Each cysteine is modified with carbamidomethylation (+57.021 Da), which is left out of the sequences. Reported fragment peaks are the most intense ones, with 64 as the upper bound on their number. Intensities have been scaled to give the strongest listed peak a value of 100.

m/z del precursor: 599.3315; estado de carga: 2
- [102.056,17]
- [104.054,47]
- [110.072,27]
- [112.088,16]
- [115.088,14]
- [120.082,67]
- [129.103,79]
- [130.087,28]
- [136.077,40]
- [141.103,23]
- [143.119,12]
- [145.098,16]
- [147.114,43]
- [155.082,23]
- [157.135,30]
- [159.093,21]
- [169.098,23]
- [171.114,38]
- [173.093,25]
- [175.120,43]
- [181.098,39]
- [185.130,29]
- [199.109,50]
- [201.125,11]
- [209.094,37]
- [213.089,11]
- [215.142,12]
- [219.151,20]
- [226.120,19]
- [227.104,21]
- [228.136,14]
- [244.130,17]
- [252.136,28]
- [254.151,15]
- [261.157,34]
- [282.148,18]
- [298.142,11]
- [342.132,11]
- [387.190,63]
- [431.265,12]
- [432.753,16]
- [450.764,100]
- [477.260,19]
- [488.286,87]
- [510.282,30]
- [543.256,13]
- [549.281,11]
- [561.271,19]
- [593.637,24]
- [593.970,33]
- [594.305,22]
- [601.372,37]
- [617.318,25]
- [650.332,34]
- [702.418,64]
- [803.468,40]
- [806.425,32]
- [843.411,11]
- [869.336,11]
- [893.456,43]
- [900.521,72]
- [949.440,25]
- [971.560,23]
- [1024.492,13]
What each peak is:
147.11 y1
261.16 y2
431.27 y4
488.29 y5
601.37 y6
702.42 y7
803.47 y8
900.52 y9
450.76 y9++
971.56 y10
227.10 b2
298.14 b3
129.10 y1-H2O
130.09 y1-NH3
244.13 y2-NH3
209.09 b2-H2O
102.06 a1
199.11 a2
228.14 internal IGG
Putative peptide: Q[Deamidated]PAPTTIGGLNK, probability 99%
PTMs: deamidation on Q1 | Precursor mass error: +7.0 ppm | Backbone bonds with an ion: 9 of 11 | Protein: Microtubule-associated protein 4 (MAP4, P27816) | Position in protein: 727-738 | Protein's organism: Homo sapiens | Neutral mass: 1196.648 Da

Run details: Derived from Homo sapiens. Experimental condition: material: cell line; strain: IOSE397. Proteins were proteolysed with trypsin. For these spectra the fragmentation method was HCD.